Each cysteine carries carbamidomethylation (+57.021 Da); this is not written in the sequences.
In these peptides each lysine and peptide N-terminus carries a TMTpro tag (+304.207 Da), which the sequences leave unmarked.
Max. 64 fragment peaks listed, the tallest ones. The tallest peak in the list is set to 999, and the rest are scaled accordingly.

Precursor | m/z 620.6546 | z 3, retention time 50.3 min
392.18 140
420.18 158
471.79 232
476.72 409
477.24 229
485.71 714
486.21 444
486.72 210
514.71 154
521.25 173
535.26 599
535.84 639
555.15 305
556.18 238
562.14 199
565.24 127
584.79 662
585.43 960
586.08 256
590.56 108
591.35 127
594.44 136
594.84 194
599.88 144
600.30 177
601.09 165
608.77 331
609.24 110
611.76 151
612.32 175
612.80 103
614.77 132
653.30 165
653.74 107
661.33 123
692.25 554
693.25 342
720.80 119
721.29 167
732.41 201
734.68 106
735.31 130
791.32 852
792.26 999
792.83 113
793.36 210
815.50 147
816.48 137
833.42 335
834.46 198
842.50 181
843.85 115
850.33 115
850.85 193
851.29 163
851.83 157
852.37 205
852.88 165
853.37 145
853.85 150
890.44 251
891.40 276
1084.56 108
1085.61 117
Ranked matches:
1. DAGLATHVVHYGCR, very high
Theoretical neutral mass: 1858.9433 Da; Matched intensity: 40%; Bonds covered: 9 of 13; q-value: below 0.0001; Source protein: AB hydrolase-1 domain-containing protein (KY5_5029c, A0A291QEV7); Position in protein: 48-61; Taxon: Streptomyces formicae; Neutral mass: 1858.942 Da; Order taken from the database: A2-L4, Y11-C13
Peak labels:
392.18 140 y3 or a1
420.18 158 b1
471.79 232 n/a
476.72 409 b7-H2O^2
477.24 229 n/a
485.71 714 b7^2
486.21 444 n/a
486.72 210 n/a
514.71 154 y8^2
521.25 173 n/a
535.26 599 b8^2
535.84 639 n/a
555.15 305 y4
556.18 238 n/a
562.14 199 n/a
565.24 127 y9^2
584.79 662 b9^2
585.43 960 n/a
586.08 256 n/a
590.56 108 n/a
591.35 127 n/a
594.44 136 n/a
594.84 194 n/a
599.88 144 n/a
600.30 177 y10^2
601.09 165 n/a
608.77 331 n/a
609.24 110 n/a
611.76 151 n/a
612.32 175 n/a
612.80 103 n/a
614.77 132 parent-H2O^3
653.30 165 b10^2
653.74 107 n/a
661.33 123 b4
692.25 554 y5
693.25 342 n/a
720.80 119 n/a
721.29 167 y13^2
732.41 201 b5
734.68 106 n/a
735.31 130 n/a
791.32 852 y6
792.26 999 n/a
792.83 113 n/a
793.36 210 n/a
815.50 147 n/a
816.48 137 n/a
833.42 335 b6
834.46 198 b6 13C
842.50 181 n/a
843.85 115 b13^2
850.33 115 n/a
850.85 193 n/a
851.29 163 n/a
851.83 157 n/a
852.37 205 n/a
852.88 165 n/a
853.37 145 n/a
853.85 150 n/a
890.44 251 y7
891.40 276 n/a
1084.56 108 n/a
1085.61 117 n/a

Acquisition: Taxonomy: Streptomyces formicae. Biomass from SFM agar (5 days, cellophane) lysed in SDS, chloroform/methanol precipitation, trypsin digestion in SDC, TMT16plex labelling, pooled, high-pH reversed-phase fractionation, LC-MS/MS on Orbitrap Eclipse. Sample conditions: material: whole-cell biomass; medium: SFM agar; time: 5 days growth. The protein sample was treated with trypsin for digestion. For these measurements the instrument was Orbitrap Eclipse and fragmentation was done by CID. Expect fragment mass errors of up to 0.5 m/z.